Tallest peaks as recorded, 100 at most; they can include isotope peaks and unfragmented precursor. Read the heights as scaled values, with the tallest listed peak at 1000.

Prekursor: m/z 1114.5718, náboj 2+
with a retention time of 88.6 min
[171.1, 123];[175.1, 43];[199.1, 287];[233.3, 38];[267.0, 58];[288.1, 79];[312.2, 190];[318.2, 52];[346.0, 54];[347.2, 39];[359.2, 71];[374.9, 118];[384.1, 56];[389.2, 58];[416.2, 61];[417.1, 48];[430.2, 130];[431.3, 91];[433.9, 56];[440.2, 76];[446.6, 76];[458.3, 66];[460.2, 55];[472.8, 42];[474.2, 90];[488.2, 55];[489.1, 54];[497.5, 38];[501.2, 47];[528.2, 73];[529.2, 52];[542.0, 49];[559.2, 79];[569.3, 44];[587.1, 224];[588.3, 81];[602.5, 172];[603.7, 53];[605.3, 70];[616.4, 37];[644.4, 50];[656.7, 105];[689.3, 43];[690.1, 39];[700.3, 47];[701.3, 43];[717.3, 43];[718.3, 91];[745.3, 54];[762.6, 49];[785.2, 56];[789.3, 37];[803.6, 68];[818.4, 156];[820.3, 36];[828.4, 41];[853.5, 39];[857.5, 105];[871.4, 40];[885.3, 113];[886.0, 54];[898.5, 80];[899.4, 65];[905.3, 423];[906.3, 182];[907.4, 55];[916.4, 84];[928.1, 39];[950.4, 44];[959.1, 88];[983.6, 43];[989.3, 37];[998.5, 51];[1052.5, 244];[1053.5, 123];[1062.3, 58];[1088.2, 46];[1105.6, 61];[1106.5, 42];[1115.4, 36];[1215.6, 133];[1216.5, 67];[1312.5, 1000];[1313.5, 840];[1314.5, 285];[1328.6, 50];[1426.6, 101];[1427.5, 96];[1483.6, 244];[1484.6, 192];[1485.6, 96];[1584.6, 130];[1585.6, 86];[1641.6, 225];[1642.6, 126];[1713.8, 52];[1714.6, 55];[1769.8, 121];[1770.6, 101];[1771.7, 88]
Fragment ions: 1312.5 (y12+) | 1313.5 (y12+ M+1) | 905.3 (y9+) | 199.1 (b2+) | 1052.5 (y10+) | 1483.6 (y14+) | 1641.6 (y16+) | 587.1 (b6+) | 1484.6 (y14+ M+1) | 312.2 (b3+) | 906.3 (y9+ M+1) | 602.5 (y6+) | 818.4 (y8+) | 1215.6 (y11+) | 1584.6 (y15+) | 430.2 (y4+) | 1642.6 (y16+ M+1) | 171.1 (a2+) | 1053.5 (y10+ M+1) | 1769.8 (y18+) | 885.3 (y18++) | 656.7 (y12++) | 1426.6 (y13+) | 1427.5 (y13+ M+1) | 959.1 (y19++) | 1585.6 (y15+ M+1) | 916.4 (b10+) | 588.3 (b6+ M+1) | 898.5 (b10-H2O+) | 288.1 (y2+) | 559.2 (a6+) | 359.2 (y3+) | 1216.5 (y11+ M+1) | 1105.6 (p-H2O++) | 488.2 (a5+) | 745.3 (b8+) | 644.4 (b7+) | 700.3 (y7-NH3+) | 501.2 (y5+) | 569.3 (b6-H2O+) | 175.1 (y1+) | 616.4 (a7+)
Best candidate: VVIFGAGTGNPYFSTDTAAALR (confidence 0.99)
Modifications: none
Intensity explained: 66%
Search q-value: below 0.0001
Protein: Uridylate kinase (pyrH, D6GRA2)
Position in protein: 126-147

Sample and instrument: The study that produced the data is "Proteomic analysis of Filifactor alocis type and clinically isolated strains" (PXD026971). Taxon: Filifactor alocis. The study compares the whole proteomes of a Filifactor alocis reference strain and nine clinical oral isolates by label-free quantification, in triplicate cultures per strain. Strains carrying the RTX toxin gene ftxA are compared with strains lacking it. Digestion was done with trypsin. Fragment spectra were generated by HCD and measured on Orbitrap Fusion. Fragments were measured at unit resolution, so match them within 0.5 m/z.